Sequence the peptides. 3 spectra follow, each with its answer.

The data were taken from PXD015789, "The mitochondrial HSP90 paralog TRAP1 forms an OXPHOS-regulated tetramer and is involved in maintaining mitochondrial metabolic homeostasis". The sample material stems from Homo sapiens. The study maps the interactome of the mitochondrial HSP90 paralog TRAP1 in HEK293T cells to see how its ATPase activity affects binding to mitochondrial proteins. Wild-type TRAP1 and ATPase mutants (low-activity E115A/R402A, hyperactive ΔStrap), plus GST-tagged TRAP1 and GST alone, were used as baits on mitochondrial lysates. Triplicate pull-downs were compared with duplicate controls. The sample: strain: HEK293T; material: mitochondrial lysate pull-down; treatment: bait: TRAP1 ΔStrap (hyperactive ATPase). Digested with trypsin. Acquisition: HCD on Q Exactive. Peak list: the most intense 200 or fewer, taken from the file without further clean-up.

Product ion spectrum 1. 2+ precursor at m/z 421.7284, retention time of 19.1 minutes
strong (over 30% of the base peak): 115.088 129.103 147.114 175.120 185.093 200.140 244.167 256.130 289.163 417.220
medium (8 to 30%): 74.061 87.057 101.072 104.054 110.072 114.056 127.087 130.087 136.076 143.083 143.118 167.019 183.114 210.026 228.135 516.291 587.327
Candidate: (ac)-AAAAVQGGR
Certainty: 0.99
PTMs: acetylation on the N-terminus; Mass error: +1.9 ppm; Matched intensity: 56%; Bond coverage: 7 of 8; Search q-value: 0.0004; Taxon: Homo sapiens; Residues whose order the peaks leave open: none
Interpreted peaks: 175.12 [y1+] | 289.16 [y3+] | 417.22 [y4+] | 516.29 [y5+] | 587.33 [y6+] | 114.06 [b1+] | 185.09 [b2+] | 256.13 [b3+] | 228.14 [a3+] | 115.09 [internal AA-CO] | 143.08 [internal AA] | 101.07 [Q immonium]

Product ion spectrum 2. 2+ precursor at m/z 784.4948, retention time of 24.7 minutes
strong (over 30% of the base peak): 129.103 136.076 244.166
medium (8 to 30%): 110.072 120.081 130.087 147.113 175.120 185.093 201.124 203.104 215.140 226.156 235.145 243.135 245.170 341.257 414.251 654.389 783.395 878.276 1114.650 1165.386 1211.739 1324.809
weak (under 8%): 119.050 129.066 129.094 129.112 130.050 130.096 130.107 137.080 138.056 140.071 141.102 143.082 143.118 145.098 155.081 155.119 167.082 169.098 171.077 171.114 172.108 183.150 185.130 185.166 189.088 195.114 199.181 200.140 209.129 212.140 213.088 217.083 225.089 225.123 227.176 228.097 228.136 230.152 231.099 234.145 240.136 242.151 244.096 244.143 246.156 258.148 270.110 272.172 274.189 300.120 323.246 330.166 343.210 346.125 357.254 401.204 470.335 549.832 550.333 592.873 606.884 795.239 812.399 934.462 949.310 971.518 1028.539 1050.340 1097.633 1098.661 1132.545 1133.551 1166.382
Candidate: KVLIQTKATDILPK
Certainty: 0.90
PTMs: none; Mass error: +2.7 ppm; Matched intensity: 39%; Bond coverage: 6 of 13; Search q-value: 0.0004; Taxon: Homo sapiens; Residues whose order the peaks leave open: K1-L3, Q5-D10
Interpreted peaks: 147.11 [y1+] | 244.17 [y2+] | 357.25 [y3+] | 470.34 [y4+] | 1114.65 [y10+] | 341.26 [b3+] | 1098.66 [b10+] | 549.83 [b10++] | 1211.74 [b11+] | 129.10 [y1-H2O+] | 130.09 [y1-NH3+] | 226.16 [y2-H2O+] | 1097.63 [y10-NH3+] | 323.25 [b3-H2O+] | 330.17 [internal TDI] | 401.20 [internal ATDI] | 245.17 [y2+ isotope] | 550.33 [b10++ isotope]

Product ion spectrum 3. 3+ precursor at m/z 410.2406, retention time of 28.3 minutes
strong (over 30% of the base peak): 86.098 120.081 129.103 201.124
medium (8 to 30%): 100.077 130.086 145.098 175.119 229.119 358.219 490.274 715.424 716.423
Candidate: KKM(ox)PLTEPLR
Certainty: 0.90
PTMs: oxidation on M3; Mass error: -0.8 ppm; Matched intensity: 62%; Bond coverage: 3 of 9; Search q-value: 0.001; Taxon: Homo sapiens; Residues whose order the peaks leave open: M3-T6, E7-L9
Interpreted peaks: 175.12 [y1+] | 129.10 [b2++] | 715.42 [b6+] | 358.22 [b6++] | 86.10 [L/I immonium] | 716.42 [b6+ isotope]